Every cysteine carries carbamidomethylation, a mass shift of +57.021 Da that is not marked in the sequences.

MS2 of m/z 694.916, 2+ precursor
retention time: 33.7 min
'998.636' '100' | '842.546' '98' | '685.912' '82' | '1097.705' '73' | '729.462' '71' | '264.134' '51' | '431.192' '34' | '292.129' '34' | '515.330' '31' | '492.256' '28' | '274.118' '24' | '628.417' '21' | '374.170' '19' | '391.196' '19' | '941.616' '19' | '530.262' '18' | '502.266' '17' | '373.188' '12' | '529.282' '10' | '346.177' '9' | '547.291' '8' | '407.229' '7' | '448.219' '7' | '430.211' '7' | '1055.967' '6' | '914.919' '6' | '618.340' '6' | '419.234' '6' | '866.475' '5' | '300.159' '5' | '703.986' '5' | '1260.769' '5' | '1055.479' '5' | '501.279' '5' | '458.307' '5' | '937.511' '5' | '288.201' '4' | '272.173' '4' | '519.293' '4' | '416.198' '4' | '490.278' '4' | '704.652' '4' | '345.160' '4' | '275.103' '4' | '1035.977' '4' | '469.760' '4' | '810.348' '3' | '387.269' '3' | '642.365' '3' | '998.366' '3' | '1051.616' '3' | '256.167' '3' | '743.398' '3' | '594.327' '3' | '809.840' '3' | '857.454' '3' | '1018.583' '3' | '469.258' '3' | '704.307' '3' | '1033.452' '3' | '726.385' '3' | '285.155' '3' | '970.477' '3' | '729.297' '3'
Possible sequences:
1. QYVGVITLGAVIR (99%)
Molecular formula: C64H109N17O17; Calculated mass: 1387.8187 Da; Explained intensity: 80%; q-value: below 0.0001; Protein: 6,7-dimethyl-8-ribityllumazine synthase (ribH, Q1D349); Observed mass: 1387.817 Da; Order not fixed by the main ion series: I12-R13
Peak assignments: 288.20 y(2), 387.27 y(3), 458.31 y(4), 515.33 y(5), 628.42 y(6), 729.46 y(7), 842.55 y(8), 941.62 y(9), 998.64 y(10), 1097.71 y(11), 1260.77 y(12), 292.13 b(2), 391.20 b(3), 448.22 b(4), 547.29 b(5), 274.12 b(2)-H2O, 275.10 b(2)-NH3, 373.19 b(3)-H2O, 374.17 b(3)-NH3, 430.21 b(4)-H2O, 431.19 b(4)-NH3, 529.28 b(5)-H2O, 530.26 b(5)-NH3, 642.37 b(6)-H2O, 264.13 a(2), 519.29 a(5), 685.91 prec-H2O++, 256.17 internal VGV

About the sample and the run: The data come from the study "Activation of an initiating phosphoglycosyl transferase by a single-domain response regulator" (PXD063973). Origin (species): Myxococcus xanthus DK 1622. Recorded for this sample: strain: DK1622 background; material: cells. Proteolytic enzyme: trypsin. Fragmentation: HCD; instrument: Orbitrap Exploris 480.